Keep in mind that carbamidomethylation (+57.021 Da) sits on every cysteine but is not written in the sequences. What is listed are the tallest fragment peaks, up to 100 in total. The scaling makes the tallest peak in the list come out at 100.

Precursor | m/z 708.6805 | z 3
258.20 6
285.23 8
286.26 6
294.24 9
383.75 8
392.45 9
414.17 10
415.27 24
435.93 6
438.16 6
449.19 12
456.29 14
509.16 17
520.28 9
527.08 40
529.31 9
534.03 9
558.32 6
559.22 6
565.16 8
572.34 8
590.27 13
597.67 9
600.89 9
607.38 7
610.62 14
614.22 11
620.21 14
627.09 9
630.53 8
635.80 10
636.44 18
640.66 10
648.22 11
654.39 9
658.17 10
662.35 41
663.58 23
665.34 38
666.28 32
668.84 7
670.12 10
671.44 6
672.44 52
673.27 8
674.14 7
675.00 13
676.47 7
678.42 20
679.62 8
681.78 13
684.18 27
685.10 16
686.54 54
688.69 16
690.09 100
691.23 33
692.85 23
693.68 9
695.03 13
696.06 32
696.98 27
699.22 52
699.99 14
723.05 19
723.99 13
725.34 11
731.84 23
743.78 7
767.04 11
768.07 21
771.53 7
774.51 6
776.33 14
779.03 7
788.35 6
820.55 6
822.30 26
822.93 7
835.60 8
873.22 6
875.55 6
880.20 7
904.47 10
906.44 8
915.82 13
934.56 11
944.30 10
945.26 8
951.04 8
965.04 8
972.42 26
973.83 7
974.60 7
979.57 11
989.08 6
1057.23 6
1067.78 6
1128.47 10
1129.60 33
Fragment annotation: 662.35: y6, 972.42: b17²⁺, 731.84: b12²⁺, 768.07: y13²⁺, 776.33: y7, 915.82: b16²⁺, 675.00: b11²⁺, 590.27: b5, 449.19: b8²⁺, 614.22: y10²⁺, 904.47: y8, 529.31: b9²⁺, 294.24: y2, 572.34: b5-H2O
Proposed sequence: HTTSYPPLCYQNPEAALR[Label:13C(6)] (confident, 99%)
Modified residues: a heavy SILAC label on R18; Elemental formula: C87[13C]6H140N26O29S; Theoretical neutral mass: 2123.0202 Da; Mass error: -0.2 ppm; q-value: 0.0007; Source protein: Liver carboxylesterase 1 (Ces1, Q8VCC2); Protein positions: 79-96; Neutral mass: 2123.020 Da; Residues the ladder does not order: H1-Y5, P6-L8, P13-A16

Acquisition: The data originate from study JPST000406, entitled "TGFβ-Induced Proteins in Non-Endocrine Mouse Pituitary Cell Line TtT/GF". Organism(s): Mus musculus. Enzyme: trypsin. Run on LTQ Orbitrap. Fragments were measured at unit resolution, so match them within 0.5 m/z.